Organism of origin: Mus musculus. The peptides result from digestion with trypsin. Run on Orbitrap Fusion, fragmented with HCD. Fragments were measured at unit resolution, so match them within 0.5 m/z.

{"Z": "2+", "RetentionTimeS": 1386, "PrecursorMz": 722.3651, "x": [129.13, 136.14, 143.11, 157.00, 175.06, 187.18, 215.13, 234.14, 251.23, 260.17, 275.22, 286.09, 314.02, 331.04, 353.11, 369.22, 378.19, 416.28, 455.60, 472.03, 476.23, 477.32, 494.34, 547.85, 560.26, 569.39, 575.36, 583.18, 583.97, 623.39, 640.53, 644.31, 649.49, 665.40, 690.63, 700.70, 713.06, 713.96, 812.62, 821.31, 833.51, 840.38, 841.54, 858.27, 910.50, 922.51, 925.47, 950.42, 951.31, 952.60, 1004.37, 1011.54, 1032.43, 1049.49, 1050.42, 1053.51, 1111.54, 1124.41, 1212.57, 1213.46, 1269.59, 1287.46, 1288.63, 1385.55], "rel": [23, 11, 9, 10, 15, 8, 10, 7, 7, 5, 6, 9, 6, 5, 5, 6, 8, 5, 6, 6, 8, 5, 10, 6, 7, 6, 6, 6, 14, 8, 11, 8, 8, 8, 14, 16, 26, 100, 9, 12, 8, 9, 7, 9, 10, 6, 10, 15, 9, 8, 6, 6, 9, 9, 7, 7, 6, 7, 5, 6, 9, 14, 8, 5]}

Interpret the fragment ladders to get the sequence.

The precursor at m/z 722.3651, charge 2+, has a neutral mass of 1442.716 Da.

y series (read from the C-terminus; start 19.018, water plus a proton):
y1 175.06: +156.04 = R
y(n) 494.34: +319.28 = possibly R + Y
y(n) 623.39: +129.05 = E
y(n) 910.50: +287.11 = possibly M + R, or T + W
y(n) 1011.54: +101.04 = T
y(n) 1124.41: +112.87 = L/I
y(n) 1287.46: +163.05 = Y
Gap between the last y ion and the whole peptide (MH+): 156.26 = R

Reading the b ions from the N-terminus, with a proton (1.007) as the start:
b(n) 821.31: +820.30 = an unread stretch
b(n) 950.42: +129.11 = E
b(n) 1049.49: +99.07 = V
b(n) 1212.57: +163.08 = Y
b(n) 1269.59: +57.02 = G
Difference between MH+ less water and the last b ion: 156.12 = R

Result: RYLT[287.11 Da]EVYGR, incomplete where a mass is shown. Leu and Ile weigh the same, so both are written L.

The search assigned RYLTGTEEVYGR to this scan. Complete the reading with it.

The gap of 287.11 is GTE, calculated 287.112.
Peptide mass: 1442.715 Da (calculated).

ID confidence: 99%
Labelled peaks: 129.13: a1; 136.14: Y immonium; 157.00: y1-H2O; 175.06: y1; 215.13: y2-NH3; 378.19: y3-NH3; 416.28: b3-NH3; 455.60: y8++; 476.23: y4-H2O; 494.34: y4; 623.39: y5; 644.31: y11++; 821.31: b7; 910.50: y8; 922.51: a8; 950.42: b8; 951.31: b8 isotope; 1011.54: y9; 1032.43: b9-NH3; 1049.49: b9; 1050.42: b9 isotope; 1124.41: y10; 1212.57: b10; 1269.59: b11; 1287.46: y11; 1288.63: y11 isotope